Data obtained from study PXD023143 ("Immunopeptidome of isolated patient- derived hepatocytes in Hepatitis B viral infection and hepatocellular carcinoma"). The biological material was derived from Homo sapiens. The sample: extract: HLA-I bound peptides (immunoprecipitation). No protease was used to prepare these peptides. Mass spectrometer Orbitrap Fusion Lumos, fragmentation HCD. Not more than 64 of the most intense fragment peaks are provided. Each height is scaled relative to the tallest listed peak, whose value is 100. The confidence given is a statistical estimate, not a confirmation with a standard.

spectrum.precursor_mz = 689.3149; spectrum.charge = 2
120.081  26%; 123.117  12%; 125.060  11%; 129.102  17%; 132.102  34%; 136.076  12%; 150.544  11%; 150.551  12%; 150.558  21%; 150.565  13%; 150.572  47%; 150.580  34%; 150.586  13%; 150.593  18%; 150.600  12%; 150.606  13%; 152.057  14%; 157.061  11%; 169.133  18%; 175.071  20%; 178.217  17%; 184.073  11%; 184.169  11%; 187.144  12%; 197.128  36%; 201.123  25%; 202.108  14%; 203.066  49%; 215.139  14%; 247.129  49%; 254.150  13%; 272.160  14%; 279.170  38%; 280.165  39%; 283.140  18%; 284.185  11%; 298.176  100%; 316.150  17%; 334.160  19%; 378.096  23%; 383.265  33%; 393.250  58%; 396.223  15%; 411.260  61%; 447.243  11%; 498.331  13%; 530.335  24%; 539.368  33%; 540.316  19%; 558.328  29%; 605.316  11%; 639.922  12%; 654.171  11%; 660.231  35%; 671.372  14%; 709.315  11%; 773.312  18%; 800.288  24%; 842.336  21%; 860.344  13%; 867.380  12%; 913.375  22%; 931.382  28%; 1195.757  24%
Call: DDM(ox)PNALSALSDL
Confidence: firm, 99%
Modifications: oxidation on M3
Calculated mass: 1376.6130 Da
Precursor error: +1.7 ppm
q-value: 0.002
Source protein: Hemoglobin subunit alpha (HBA1, P69905)
Residues: 75-87
Protein's organism: Homo sapiens
Observed mass: 1376.615 Da
Stretches of unproven order: D1-M3, P4-A6
Annotated peaks: 203.066 (a2) | 247.129 (y2) | 660.231 (b6) | 132.102 (y1) | 931.382 (b9) | 378.096 (b3) | 913.375 (b9-H2O) | 842.336 (b8-H2O) | 334.160 (y3) | 283.140 (int(PNA)) | 773.312 (b7) | 316.150 (y3-H2O) | 396.223 (int(PNAL)) | 272.160 (int(ALS)) | 860.344 (b8) | 254.150 (int(ALS-H2O)) | 867.380 (b9-CH4SO) | 605.316 (y6) | 447.243 (y4) | 709.315 (b7-CH4SO)